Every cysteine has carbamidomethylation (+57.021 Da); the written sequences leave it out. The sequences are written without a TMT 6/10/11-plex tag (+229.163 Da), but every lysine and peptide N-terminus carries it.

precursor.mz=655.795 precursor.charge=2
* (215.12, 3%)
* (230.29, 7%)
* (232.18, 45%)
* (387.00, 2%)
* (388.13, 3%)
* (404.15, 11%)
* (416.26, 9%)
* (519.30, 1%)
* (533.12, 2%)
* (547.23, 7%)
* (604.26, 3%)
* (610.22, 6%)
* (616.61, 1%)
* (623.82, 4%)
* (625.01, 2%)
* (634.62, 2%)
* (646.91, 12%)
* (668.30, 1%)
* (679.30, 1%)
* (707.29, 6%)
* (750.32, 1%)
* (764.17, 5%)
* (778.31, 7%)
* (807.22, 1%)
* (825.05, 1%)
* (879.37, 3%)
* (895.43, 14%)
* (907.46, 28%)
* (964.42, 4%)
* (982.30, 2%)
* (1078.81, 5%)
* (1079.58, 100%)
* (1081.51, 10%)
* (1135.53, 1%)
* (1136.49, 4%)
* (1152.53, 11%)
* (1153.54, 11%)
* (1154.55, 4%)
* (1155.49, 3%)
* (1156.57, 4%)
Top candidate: WMCAEGDGR - very strong, 99%
Mods: only the fixed ones
Species: Paratrimastix pyriformis
Peak identities: y2 232.18 | y4 404.15 | y6 604.26 | y7 764.17 | y8 895.43 | b1 416.26 | b2 547.23 | b3 707.29 | b4 778.31 | b5 907.46 | b6 964.42 | b7 1079.58 | b8 1136.49 | y2-NH3 215.12 | a1 388.13 | a2 519.30 | a3 679.30 | a5 879.37 | precursor-H2O 2+ 646.91

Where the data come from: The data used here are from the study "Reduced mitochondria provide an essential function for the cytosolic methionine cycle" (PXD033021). The sample was obtained from Paratrimastix pyriformis. The protease used was trypsin. The instrument was Orbitrap Fusion, and the fragmentation method was CID. Low-resolution MS/MS; allow 0.5 m/z on fragment masses.